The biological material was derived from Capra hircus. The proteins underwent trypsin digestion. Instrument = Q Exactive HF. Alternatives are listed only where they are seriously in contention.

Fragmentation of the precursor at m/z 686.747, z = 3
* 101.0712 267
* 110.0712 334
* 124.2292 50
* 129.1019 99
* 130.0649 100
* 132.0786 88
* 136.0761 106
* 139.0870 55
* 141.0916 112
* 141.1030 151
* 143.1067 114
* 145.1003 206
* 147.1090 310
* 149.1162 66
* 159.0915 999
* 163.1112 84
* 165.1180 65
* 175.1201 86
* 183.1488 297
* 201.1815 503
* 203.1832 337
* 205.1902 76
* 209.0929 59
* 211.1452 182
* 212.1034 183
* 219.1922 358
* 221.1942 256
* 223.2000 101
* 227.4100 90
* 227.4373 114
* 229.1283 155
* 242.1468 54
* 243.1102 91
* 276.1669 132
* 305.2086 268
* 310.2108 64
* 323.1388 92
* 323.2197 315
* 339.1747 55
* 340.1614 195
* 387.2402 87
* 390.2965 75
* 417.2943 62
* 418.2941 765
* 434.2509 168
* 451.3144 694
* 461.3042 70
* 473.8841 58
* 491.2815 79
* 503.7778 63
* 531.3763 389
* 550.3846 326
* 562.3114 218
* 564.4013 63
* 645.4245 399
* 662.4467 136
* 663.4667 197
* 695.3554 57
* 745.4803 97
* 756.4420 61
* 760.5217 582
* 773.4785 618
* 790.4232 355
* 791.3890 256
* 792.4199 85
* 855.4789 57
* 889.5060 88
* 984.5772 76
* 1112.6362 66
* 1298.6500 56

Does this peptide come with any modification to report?
Yes: an iTRAQ 8-plex tag on the N-terminus and an iTRAQ 8-plex tag on K12.

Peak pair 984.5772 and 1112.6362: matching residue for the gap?
Gap of 128.0590 observed, consistent with residue mass 128.0586 for glutamine (Q).

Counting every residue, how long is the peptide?
Length: 12 residues.

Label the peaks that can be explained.
451.3144 y1 +K(itraq8)
550.3846 y2 +V
663.4667 y3 +L
760.5217 y4 +P
418.2941 b1 +(itraq8)-L
531.3763 b2 +L
645.4245 b3 +N
773.4785 b4 +Q
984.5772 b6 +PN
1112.6362 b7 +Q
756.4420 b4-NH3
390.2965 a1
745.4803 a4
310.2108 internal PLV
340.1614 internal NQP
101.0712 imm(Q)
159.0915 imm(W)
305.2086 whole tag

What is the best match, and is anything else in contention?
(itraq8)-LLNQPNQWPLVK(itraq8) [99%]

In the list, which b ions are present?
b1, b2, b3, b4, b6 and b7.

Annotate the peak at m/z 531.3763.
At m/z 531.3763: b2, corresponding to the first 2 residues (LL), charge 1+.

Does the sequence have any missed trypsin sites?
It has none.